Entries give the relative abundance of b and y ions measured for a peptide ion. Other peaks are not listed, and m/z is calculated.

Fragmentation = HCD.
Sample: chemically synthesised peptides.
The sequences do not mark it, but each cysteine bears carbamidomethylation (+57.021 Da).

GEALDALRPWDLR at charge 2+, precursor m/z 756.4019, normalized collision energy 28
	picco 175.119 int. 8.8 y1
	picco 187.071 int. 1.8 b2
	picco 258.108 int. 2.5 b3
	picco 288.203 int. 100.0 y2
	picco 513.796 int. 14.3 y8(2+)
	picco 663.370 int. 11.8 y11(2+)
	picco 670.341 int. 1.7 b7
	picco 686.362 int. 5.4 y5
	picco 826.442 int. 4.7 b8
	picco 1109.574 int. 1.4 b10
	picco 1224.601 int. 74.3 b11
	picco 1337.685 int. 3.2 b12

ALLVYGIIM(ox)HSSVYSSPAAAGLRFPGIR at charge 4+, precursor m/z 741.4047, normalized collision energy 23
	picco 175.119 int. 13.7 y1
	picco 185.128 int. 72.4 b2
	picco 288.203 int. 7.4 y2
	picco 298.213 int. 97.0 b3
	picco 397.281 int. 37.8 b4
	picco 521.619 int. 7.0 y15(3+)
	picco 560.344 int. 7.7 b5
	picco 613.362 int. 42.7 y12(2+)
	picco 651.350 int. 9.7 b12(2+)
	picco 656.878 int. 25.9 y13(2+)
	picco 658.350 int. 11.9 y19(3+)
	picco 700.394 int. 53.4 y14(2+)
	picco 700.884 int. 38.5 b13(2+)
	picco 707.362 int. 17.7 y20(3+)
	picco 745.056 int. 32.1 y21(3+)
	picco 781.926 int. 65.2 y15(2+)
	picco 782.416 int. 76.9 b14(2+)
	picco 801.758 int. 18.3 y23(3+)
	picco 825.932 int. 10.5 b15(2+)
	picco 831.460 int. 26.6 y16(2+)
	picco 856.113 int. 26.2 y24(3+)
	picco 874.976 int. 19.4 y17(2+)
	picco 889.135 int. 100.0 y25(3+)
	picco 892.472 int. 12.0 b26(3+)
	picco 918.492 int. 15.8 y18(2+)
	picco 926.830 int. 41.5 y26(3+)

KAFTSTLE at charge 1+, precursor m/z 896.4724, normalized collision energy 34
	picco 148.060 int. 8.2 y1
	picco 200.139 int. 29.7 b2
	picco 261.145 int. 46.6 y2
	picco 347.208 int. 100.0 b3
	picco 448.255 int. 91.3 b4
	picco 449.224 int. 10.9 y4
	picco 535.287 int. 73.0 b5
	picco 550.272 int. 26.8 y5
	picco 636.335 int. 77.5 b6
	picco 697.340 int. 6.6 y6
	picco 749.419 int. 83.0 b7

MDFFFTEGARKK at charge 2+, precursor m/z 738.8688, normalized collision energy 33
	picco 147.113 int. 11.5 y1
	picco 247.075 int. 89.0 b2
	picco 275.208 int. 3.9 y2
	picco 394.143 int. 88.5 b3
	picco 395.233 int. 5.8 y7(2+)
	picco 431.309 int. 3.1 y3
	picco 468.767 int. 13.9 y8(2+)
	picco 502.346 int. 4.2 y4
	picco 541.212 int. 12.1 b4
	picco 542.301 int. 17.7 y9(2+)
	picco 559.367 int. 45.6 y5
	picco 615.835 int. 35.2 y10(2+)
	picco 673.349 int. 12.4 y11(2+)
	picco 688.410 int. 34.3 y6
	picco 789.458 int. 95.9 y7
	picco 936.526 int. 100.0 y8
	picco 1083.595 int. 45.0 y9
	picco 1202.530 int. 1.8 b10
	picco 1230.663 int. 12.3 y10
	picco 1330.625 int. 4.1 b11
	picco 1345.690 int. 10.2 y11

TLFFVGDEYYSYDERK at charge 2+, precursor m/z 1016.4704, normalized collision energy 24
	picco 147.113 int. 1.4 y1
	picco 215.139 int. 29.9 b2
	picco 303.214 int. 11.4 y2
	picco 362.207 int. 50.9 b3
	picco 432.257 int. 27.2 y3
	picco 509.276 int. 36.3 b4
	picco 547.283 int. 10.0 y4
	picco 608.344 int. 18.4 b5
	picco 665.366 int. 2.7 b6
	picco 684.291 int. 1.1 y10(2+)
	picco 710.347 int. 8.2 y5
	picco 712.802 int. 7.8 y11(2+)
	picco 762.336 int. 16.4 y12(2+)
	picco 780.393 int. 11.4 b7
	picco 797.379 int. 26.7 y6
	picco 835.870 int. 39.5 y13(2+)
	picco 909.404 int. 90.2 y14(2+)
	picco 943.418 int. 3.9 b15(2+)
	picco 960.442 int. 27.5 y7
	picco 965.947 int. 5.9 y15(2+)
	picco 1072.499 int. 7.8 b9
	picco 1123.505 int. 21.4 y8
	picco 1235.562 int. 6.4 b10
	picco 1252.548 int. 27.6 y9
	picco 1322.594 int. 2.6 b11
	picco 1367.575 int. 13.3 y10
	picco 1424.596 int. 100.0 y11
	picco 1523.665 int. 33.2 y12
	picco 1600.684 int. 5.2 b13
	picco 1670.733 int. 19.0 y13
	picco 1729.727 int. 2.2 b14
	picco 1817.802 int. 6.8 y14

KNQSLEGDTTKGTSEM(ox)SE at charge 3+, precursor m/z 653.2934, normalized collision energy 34
	picco 148.060 int. 68.2 y1
	picco 235.092 int. 100.0 y2
	picco 243.145 int. 10.8 b2
	picco 350.685 int. 1.5 b6(2+)
	picco 371.204 int. 10.9 b3
	picco 379.196 int. 1.1 b7(2+)
	picco 382.128 int. 10.5 y3
	picco 458.236 int. 11.2 b4
	picco 487.233 int. 2.2 b9(2+)
	picco 511.170 int. 0.8 y4
	picco 571.320 int. 19.2 b5
	picco 601.804 int. 1.3 b11(2+)
	picco 630.315 int. 2.9 b12(2+)
	picco 680.839 int. 5.6 b13(2+)
	picco 700.362 int. 16.0 b6
	picco 724.355 int. 4.2 b14(2+)
	picco 757.384 int. 5.7 b7
	picco 788.876 int. 15.6 b15(2+)
	picco 862.394 int. 3.6 b16(2+)
	picco 872.411 int. 13.8 b8
	picco 884.367 int. 1.9 y8
	picco 973.458 int. 4.7 b9
	picco 985.414 int. 2.1 y9
	picco 1074.506 int. 8.7 b10
	picco 1202.601 int. 2.7 b11

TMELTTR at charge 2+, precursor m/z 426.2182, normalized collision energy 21
	picco 175.119 int. 1.2 y1
	picco 233.095 int. 31.0 b2
	picco 276.167 int. 2.2 y2
	picco 310.174 int. 0.4 y5(2+)
	picco 362.138 int. 9.7 b3
	picco 375.694 int. 7.6 y6(2+)
	picco 377.214 int. 11.9 y3
	picco 475.222 int. 1.5 b4
	picco 490.298 int. 22.1 y4
	picco 576.270 int. 0.2 b5
	picco 619.341 int. 100.0 y5
	picco 750.381 int. 4.9 y6

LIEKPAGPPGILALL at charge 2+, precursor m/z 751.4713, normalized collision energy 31
	picco 132.102 int. 4.4 y1
	picco 227.175 int. 42.6 b2
	picco 245.186 int. 52.3 y2
	picco 316.223 int. 6.9 y3
	picco 356.218 int. 14.0 b3
	picco 403.742 int. 4.3 b8(2+)
	picco 429.307 int. 4.9 y4
	picco 480.779 int. 56.0 b10(2+)
	picco 484.313 int. 7.0 b4
	picco 537.321 int. 100.0 b11(2+)
	picco 581.366 int. 1.4 b5
	picco 593.863 int. 51.0 b12(2+)
	picco 629.382 int. 34.0 b13(2+)
	picco 638.387 int. 1.1 y13(2+)
	picco 652.403 int. 7.1 b6
	picco 685.924 int. 3.2 b14(2+)
	picco 696.465 int. 3.3 y7
	picco 709.424 int. 11.0 b7
	picco 793.518 int. 8.6 y8
	picco 806.477 int. 5.4 b8
	picco 850.540 int. 2.8 y9
	picco 903.530 int. 3.7 b9
	picco 921.577 int. 0.8 y10
	picco 960.551 int. 35.3 b10
	picco 1018.630 int. 8.3 y11
	picco 1073.635 int. 45.7 b11
	picco 1146.724 int. 3.0 y12
	picco 1186.719 int. 15.7 b12
	picco 1257.757 int. 30.6 b13
	picco 1275.767 int. 6.1 y13
	picco 1370.841 int. 1.7 b14

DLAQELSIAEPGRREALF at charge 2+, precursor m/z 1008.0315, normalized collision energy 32
	picco 166.086 int. 1.3 y1
	picco 229.118 int. 10.4 b2
	picco 279.170 int. 1.0 y2
	picco 300.155 int. 6.5 b3
	picco 428.214 int. 5.9 b4
	picco 557.257 int. 16.7 b5
	picco 573.307 int. 1.3 y10(2+)
	picco 629.849 int. 2.8 y11(2+)
	picco 635.351 int. 5.3 y5
	picco 670.341 int. 5.9 b6
	picco 673.365 int. 3.4 y12(2+)
	picco 729.907 int. 22.3 y13(2+)
	picco 757.373 int. 5.4 b7
	picco 768.910 int. 7.2 b14(2+)
	picco 794.428 int. 2.8 y14(2+)
	picco 833.431 int. 10.8 b15(2+)
	picco 858.457 int. 3.2 y15(2+)
	picco 868.950 int. 4.9 b16(2+)
	picco 870.457 int. 2.6 b8
	picco 893.976 int. 11.9 y16(2+)
	picco 925.492 int. 11.1 b17(2+)
	picco 941.494 int. 5.7 b9
	picco 945.526 int. 44.8 y8
	picco 950.518 int. 100.0 y17(2+)
	picco 1070.536 int. 3.0 b10
	picco 1074.569 int. 2.3 y9
	picco 1145.606 int. 2.7 y10
	picco 1258.690 int. 1.3 y11
	picco 1345.722 int. 1.8 y12